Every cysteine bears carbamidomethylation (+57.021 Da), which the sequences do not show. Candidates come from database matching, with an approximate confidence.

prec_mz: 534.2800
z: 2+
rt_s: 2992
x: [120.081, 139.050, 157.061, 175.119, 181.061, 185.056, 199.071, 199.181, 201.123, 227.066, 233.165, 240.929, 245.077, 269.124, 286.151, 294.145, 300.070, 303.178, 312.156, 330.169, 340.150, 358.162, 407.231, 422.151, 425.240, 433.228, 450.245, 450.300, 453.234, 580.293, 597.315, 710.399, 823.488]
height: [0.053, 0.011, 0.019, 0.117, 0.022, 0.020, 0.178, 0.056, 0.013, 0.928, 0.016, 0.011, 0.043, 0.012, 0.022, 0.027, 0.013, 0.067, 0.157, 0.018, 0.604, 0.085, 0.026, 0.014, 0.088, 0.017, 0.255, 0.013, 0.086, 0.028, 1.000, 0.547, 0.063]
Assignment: (+42.01)-SDIIFFQR (0.99)
Modified residues: acetylation on the N-terminus | Calculated mass: 1066.5447 Da | Bond coverage: 6 of 7 | Order not shown by the fragments: S1-D2
Interpreted peaks: 175.119 is y1, 303.178 is y2, 450.245 is y3, 597.315 is y4, 710.399 is y5, 823.488 is y6, 245.077 is b2, 358.162 is b3, 286.151 is y2-17, 580.293 is y4-17, 227.066 is b2-18, 340.150 is b3-18, 453.234 is b4-18, 330.169 is a3, 120.081 is imm F

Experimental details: Sample origin: Homo sapiens. Peptides were produced with trypsin as the protease. Peptides were fragmented with HCD.